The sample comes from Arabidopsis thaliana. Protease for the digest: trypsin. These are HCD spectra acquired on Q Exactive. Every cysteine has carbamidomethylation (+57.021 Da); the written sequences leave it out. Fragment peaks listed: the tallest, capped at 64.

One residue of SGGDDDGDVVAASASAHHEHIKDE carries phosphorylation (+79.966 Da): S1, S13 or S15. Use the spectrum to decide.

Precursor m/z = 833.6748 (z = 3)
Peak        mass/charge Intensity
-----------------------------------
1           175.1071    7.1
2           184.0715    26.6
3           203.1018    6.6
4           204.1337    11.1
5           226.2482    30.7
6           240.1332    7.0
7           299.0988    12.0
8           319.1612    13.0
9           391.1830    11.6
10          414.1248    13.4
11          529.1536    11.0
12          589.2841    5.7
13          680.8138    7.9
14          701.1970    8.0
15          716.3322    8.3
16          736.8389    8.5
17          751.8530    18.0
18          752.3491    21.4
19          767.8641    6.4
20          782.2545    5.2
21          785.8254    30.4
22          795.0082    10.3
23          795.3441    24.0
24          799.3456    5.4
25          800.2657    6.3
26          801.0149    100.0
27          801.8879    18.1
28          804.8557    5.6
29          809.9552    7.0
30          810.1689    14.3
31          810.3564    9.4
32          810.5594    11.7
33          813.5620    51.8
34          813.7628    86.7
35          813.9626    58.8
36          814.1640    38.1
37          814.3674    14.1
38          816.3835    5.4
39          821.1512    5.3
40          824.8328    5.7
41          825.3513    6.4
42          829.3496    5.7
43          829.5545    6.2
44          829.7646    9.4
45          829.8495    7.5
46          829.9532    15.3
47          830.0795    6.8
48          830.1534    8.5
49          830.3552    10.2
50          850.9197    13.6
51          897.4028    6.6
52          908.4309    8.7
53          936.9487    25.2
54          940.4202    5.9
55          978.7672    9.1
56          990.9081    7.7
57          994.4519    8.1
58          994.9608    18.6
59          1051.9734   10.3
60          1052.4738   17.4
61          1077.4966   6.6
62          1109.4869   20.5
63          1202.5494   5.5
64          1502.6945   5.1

The residue carrying it is S1: S(ph)GGDDDGDVVAASASAHHEHIKDE. With the modification on S1 there is a fit to y14++ at 751.8530, y18++ at 936.9487 and y21++ at 1109.4869; with it on S13 there is not. On the basis of y14++ at 751.8530, y18++ at 936.9487 and y21++ at 1109.4869, the site that fits is S1, not S15.

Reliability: 0.99
Peak assignments:
- 391.18: y3+
- 1202.55: y10+
- 680.81: y12++
- 716.33: y13++
- 1502.69: y14+
- 751.85: y14++
- 850.92: y16++
- 908.43: y17++
- 936.95: y18++
- 994.45: y19++
- 1051.97: y20++
- 1109.49: y21++
- 752.35: y6-H2O+
- 184.07: b3-H3PO4+
- 299.10: b4-H3PO4+
- 414.12: b5-H3PO4+
- 529.15: b6-H3PO4+
- 701.20: b8-H3PO4+
- 800.27: b9-H3PO4+
- 801.01: precursor-H3PO4+++
- 994.96: y19++ M+1
- 1052.47: y20++ M+1